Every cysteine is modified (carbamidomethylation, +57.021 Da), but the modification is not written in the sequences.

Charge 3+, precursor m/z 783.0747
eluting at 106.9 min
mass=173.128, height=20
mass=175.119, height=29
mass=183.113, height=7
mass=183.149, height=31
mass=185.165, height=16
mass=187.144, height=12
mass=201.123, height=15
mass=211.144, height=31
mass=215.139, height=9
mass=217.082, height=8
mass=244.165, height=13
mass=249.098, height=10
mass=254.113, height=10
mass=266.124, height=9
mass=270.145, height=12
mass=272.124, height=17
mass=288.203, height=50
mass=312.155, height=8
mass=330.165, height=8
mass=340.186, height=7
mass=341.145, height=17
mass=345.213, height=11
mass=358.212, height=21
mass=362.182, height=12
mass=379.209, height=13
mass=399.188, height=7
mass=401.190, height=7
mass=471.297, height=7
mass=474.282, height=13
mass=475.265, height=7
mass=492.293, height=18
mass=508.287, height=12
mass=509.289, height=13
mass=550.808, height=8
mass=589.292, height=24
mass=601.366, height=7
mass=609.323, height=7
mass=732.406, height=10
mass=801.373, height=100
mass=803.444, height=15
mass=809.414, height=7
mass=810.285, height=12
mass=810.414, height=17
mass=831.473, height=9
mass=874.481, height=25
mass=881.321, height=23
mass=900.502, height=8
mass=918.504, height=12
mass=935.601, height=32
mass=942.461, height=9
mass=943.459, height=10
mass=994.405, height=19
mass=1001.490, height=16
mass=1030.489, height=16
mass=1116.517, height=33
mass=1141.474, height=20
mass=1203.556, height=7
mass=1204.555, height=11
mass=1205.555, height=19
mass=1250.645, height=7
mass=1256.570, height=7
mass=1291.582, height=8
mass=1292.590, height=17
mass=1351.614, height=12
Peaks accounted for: 175.119: y(1), 249.098: b(2)-17, 266.124: b(2), 288.203: y(2), 312.155: internal-VPD, 330.165: internal-LES, 340.186: internal-PLE, 362.182: b(3)-17, 379.209: b(3), 401.190: y(7)^2, 474.282: b(4)-18, 475.265: b(4)-17, 492.293: b(4), 509.289: b(9)^2, 550.808: b(10)-18^2, 589.292: y(5), 801.373: y(7), 831.473: b(7), 900.502: b(8)-18, 918.504: b(8), 1001.490: y(9), 1116.517: y(10)
Suggested sequence: QHIIPLESVTIDTVPDEGDLR, probability 99%
Protein match: Pleckstrin homology domain-containing family F member 2 (plekhf2, A0A8P4KK20) | Residues: 77-97 | Order taken from the database: Q1-H2, P5-E7, T10-I11, T13-V14, P15-D16, E17-D19

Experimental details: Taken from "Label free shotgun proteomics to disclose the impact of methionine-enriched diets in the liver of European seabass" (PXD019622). Origin (species): Dicentrarchus labrax. European seabass juveniles were fed plant-based diets with four dietary methionine levels (0.77%, 1%, 1.36% and 1.66% w/w; 1% is the reference diet) for 85 days in triplicate tanks. Liver proteomes of three fish per tank (nine per diet) were compared by label-free shotgun proteomics to assess the hepatic response to methionine supplementation. Conditions of this sample: material: liver; time: 85 days of feeding. Proteins were cut into peptides with trypsin. The experiment used Q Exactive as its mass spectrometer.